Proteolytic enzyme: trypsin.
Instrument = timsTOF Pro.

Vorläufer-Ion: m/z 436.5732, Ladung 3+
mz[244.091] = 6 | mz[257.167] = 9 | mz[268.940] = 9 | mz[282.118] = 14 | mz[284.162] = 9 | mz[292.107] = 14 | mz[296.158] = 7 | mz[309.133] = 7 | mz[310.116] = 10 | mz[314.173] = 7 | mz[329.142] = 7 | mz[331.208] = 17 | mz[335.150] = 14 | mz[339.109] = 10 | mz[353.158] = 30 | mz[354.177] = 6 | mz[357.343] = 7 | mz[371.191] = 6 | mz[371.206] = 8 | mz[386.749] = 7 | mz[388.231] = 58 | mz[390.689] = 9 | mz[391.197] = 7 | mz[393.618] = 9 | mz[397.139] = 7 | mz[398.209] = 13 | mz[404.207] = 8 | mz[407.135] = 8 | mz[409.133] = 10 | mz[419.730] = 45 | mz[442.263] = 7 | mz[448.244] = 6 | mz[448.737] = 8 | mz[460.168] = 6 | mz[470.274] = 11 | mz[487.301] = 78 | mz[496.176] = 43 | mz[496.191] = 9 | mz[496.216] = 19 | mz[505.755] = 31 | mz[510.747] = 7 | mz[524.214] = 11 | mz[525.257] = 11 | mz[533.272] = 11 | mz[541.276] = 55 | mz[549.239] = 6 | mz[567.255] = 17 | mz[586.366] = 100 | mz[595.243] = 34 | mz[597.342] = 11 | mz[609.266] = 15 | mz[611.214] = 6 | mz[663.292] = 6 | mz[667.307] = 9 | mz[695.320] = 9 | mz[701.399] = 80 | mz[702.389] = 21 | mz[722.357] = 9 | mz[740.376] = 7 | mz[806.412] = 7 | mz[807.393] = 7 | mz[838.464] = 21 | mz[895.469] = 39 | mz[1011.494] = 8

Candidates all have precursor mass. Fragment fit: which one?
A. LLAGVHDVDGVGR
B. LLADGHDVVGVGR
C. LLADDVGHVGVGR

Option B: LLADGHDVVGVGR.

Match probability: 99%
Annotated peaks: y3 331.21, y4 388.23, y5 487.30, y6 586.37, y7 701.40, y8 838.46, y8^2+ 419.73, y9 895.47, y9^2+ 448.24, y10^2+ 505.76, y11^2+ 541.28, b7 722.36, y4-17 371.21, y5-17 470.27, internal ADG 244.09, internal DGH 310.12, internal DVV 314.17, internal DVVG 371.19